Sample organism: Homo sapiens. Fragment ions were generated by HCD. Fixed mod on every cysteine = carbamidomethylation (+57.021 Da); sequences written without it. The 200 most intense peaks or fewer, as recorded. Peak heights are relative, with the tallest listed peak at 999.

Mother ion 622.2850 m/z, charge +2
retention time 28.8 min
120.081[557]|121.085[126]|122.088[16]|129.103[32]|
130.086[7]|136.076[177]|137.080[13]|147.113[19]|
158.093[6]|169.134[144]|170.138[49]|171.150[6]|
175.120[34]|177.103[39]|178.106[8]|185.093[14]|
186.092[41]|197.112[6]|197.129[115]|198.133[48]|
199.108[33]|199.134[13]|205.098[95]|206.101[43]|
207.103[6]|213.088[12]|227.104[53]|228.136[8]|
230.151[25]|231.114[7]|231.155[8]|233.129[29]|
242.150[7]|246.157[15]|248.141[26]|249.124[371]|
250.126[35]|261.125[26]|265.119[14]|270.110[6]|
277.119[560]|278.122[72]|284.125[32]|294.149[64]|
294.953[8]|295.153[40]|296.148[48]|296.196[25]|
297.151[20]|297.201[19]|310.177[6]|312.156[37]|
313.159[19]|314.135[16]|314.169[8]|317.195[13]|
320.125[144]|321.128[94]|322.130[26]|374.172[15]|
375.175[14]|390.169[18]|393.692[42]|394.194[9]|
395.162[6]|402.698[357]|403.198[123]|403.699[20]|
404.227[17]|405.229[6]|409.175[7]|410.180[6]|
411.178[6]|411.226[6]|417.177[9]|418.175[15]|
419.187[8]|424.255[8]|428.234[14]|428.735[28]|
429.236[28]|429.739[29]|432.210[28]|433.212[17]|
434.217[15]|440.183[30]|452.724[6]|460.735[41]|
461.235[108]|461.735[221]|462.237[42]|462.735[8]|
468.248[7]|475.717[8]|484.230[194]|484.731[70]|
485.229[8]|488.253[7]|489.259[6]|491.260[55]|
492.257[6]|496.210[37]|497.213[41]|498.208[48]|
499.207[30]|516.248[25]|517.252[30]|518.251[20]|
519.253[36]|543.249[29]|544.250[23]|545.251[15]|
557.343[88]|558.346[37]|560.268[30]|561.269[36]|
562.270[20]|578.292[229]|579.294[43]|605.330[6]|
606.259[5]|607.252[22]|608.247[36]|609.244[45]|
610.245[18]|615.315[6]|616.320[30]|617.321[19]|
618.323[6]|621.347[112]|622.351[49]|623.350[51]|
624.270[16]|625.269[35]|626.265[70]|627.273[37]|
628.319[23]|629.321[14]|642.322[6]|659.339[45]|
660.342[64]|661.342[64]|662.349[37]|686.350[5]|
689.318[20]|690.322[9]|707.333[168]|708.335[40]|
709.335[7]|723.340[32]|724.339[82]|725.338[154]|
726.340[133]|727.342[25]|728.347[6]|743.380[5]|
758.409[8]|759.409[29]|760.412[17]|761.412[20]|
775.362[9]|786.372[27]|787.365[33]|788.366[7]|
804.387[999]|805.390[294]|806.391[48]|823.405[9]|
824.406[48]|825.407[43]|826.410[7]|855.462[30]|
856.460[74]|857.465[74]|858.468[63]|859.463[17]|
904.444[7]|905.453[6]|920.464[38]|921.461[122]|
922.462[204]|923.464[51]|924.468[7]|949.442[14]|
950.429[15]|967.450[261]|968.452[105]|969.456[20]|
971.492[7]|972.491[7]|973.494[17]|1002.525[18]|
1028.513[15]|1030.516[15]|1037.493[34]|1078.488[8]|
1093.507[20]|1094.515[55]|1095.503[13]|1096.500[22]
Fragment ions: immonium F = 120.08 | immonium F isotope = 121.09 | immonium F 2nd isotope = 122.09 | immonium Y = 136.08 | immonium Y isotope = 137.08 | y1-NH3 = 158.09 | y1 = 175.12 | internal PE-CO = 199.11 | internal PE = 227.10 | internal YP-CO = 233.13 | y2 = 246.16 | a2 = 249.12 | a2 isotope = 250.13 | internal YP = 261.13 | b2 = 277.12 | b2 isotope = 278.12 | internal PES = 314.14 | y3 = 317.20 | internal EYP = 390.17 | y8-H2O++ = 393.69 | y8-H2O++ isotope = 394.19 | y8++ = 402.70 | y8++ isotope = 403.20 | y8++ 2nd isotope = 403.70 | y4 = 404.23 | y4 isotope = 405.23 | b3 = 440.18 | y9-NH3++ = 475.72 | y9++ = 484.23 | y9++ isotope = 484.73 | y9++ 2nd isotope = 485.23 | y5 = 491.26 | y6-NH3 = 561.27 | y6-NH3 isotope = 562.27 | y6 = 578.29 | y6 isotope = 579.29 | y7-H2O = 689.32 | y7-H2O isotope = 690.32 | y7 = 707.33 | y7 isotope = 708.34 | y7 2nd isotope = 709.34 | y8-H2O = 786.37 | y8-NH3 = 787.37 | y8-NH3 isotope = 788.37 | y8 = 804.39 | y8 isotope = 805.39 | y8 2nd isotope = 806.39 | y9-H2O = 949.44 | y9-NH3 = 950.43 | y9 = 967.45 | y9 isotope = 968.45 | y9 2nd isotope = 969.46 | y10-H2O = 1078.49 | y10 = 1096.50
Candidate: FEYPESSSAAR (99%)
Cleavages seen: 10 of 10
Protein: Potassium voltage-gated channel subfamily A member 10 (KCNA10, Q16322)
Position in protein: 206-216
Precursor neutral mass: 1242.555 Da